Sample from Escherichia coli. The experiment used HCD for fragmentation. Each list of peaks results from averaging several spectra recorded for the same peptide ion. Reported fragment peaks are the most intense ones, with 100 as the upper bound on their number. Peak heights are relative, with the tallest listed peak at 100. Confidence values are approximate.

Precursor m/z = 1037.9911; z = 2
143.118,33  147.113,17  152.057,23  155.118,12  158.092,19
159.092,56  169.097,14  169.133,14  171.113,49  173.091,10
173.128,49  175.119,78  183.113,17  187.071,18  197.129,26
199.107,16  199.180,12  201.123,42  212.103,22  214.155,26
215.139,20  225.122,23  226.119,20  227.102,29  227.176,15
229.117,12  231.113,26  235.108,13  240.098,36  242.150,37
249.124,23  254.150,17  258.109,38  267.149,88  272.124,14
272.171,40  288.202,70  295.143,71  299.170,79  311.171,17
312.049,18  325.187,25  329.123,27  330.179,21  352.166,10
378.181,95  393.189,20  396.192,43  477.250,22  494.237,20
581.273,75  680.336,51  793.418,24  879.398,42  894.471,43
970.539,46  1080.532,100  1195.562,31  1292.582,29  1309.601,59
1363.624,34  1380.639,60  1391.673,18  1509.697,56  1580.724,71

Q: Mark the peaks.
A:
143.12 VA-CO internal
158.09 y1-NH3
171.11 VA internal
173.13 TV-CO internal
175.12 y1
183.11 TV-H2O internal
187.07 GE internal
197.13 TI-H2O internal
201.12 TV internal
215.14 TI internal
231.11 FT-H2O internal
249.12 FT internal
267.15 a2
272.12 AEA internal
295.14 b2
378.18 b3-H2O
393.19 y3
396.19 b3
477.25 b4-H2O
494.24 y4
581.27 y5
680.34 y6
793.42 y7
894.47 y8
1080.53 y10
1195.56 y11
1292.58 y12-NH3
1309.60 y12
1363.62 y13-NH3
1380.64 y13
1509.70 y14
1580.72 y15

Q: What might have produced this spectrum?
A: FFTVAEANDGETIVSTSMR
Confidence: very high

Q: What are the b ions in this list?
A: b2 and b3.

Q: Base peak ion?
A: At m/z 1080.532 the ion is y10, which denotes the last 10 residues (GETIVSTSMR), charge 1+.

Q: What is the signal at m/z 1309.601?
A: The peak at m/z 1309.601 belongs to y12, i.e. the last 12 residues (NDGETIVSTSMR), charge 1+.

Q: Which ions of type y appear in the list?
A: y1, y3, y4, y5, y6, y7, y8, y10, y11, y12, y13, y14 and y15.